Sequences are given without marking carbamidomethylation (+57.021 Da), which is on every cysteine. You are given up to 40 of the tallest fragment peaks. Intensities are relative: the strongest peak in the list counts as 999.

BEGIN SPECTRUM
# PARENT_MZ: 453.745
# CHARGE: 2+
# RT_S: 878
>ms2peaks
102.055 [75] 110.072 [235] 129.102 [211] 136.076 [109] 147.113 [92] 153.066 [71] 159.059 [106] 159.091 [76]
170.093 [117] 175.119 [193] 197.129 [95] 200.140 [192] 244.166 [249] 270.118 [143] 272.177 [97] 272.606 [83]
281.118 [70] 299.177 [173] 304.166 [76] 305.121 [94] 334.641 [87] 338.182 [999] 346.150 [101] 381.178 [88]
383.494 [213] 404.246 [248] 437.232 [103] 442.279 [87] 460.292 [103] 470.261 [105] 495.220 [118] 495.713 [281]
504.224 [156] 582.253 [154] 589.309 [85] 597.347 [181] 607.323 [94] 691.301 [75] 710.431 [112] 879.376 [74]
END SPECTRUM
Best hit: WLHPEPK (98%)
Molecular formula: C44H63N11O10
Theoretical neutral mass: 905.4759 Da
Share of listed intensity explained: 25%
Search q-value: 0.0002
Protein match: Inner membrane protein YedI (VC_A0930, Q9KL19)
Residues: 140-146
Observed mass: 905.475 Da
Identified fragments:
  147.113 y1
  244.166 y2
  470.261 y4
  607.323 y5
  304.166 y5^2
  437.232 b3
  129.102 y1-18
  589.309 y5-18
  272.177 a2
  102.055 imm(E)
  110.072 imm(H)
  159.091 imm(W)

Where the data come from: The material is from Vibrio cholerae O1 biovar El Tor str. N16961. Conditions of this sample: strain: N16961; material: membrane fraction; fraction: gel band 10. The protease used was trypsin. Data were collected on Orbitrap Fusion Lumos.